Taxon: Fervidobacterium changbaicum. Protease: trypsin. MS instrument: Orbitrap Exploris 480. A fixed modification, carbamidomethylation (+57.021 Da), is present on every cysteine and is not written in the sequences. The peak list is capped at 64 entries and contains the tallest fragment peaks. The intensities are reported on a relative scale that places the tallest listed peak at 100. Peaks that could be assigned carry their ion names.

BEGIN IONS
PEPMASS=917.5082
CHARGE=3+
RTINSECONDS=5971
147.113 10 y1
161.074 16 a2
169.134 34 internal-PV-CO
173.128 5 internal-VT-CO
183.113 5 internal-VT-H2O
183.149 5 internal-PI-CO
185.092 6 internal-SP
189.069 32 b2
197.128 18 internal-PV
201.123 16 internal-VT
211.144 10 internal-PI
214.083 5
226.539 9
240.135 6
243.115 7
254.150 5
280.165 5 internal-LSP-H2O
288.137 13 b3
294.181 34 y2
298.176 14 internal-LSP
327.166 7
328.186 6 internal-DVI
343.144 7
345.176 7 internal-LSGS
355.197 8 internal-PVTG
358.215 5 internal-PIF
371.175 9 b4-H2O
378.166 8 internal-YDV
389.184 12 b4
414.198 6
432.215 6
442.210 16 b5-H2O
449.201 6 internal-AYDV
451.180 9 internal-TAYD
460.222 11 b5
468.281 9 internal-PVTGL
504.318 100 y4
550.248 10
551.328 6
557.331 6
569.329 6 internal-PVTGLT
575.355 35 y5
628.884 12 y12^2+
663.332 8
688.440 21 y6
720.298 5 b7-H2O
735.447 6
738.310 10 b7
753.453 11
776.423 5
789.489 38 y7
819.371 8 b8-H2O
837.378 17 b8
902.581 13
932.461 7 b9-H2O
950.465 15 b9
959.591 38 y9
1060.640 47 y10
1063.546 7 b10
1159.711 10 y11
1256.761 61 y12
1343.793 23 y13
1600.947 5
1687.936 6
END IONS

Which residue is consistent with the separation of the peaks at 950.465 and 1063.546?
The spacing comes out at 113.081. That corresponds to leucine or isoleucine (L/I), residue mass 113.084.

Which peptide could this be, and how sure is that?
GMVTAYDVILSGSLSPVTGLTLAPIFK (very high, 99%)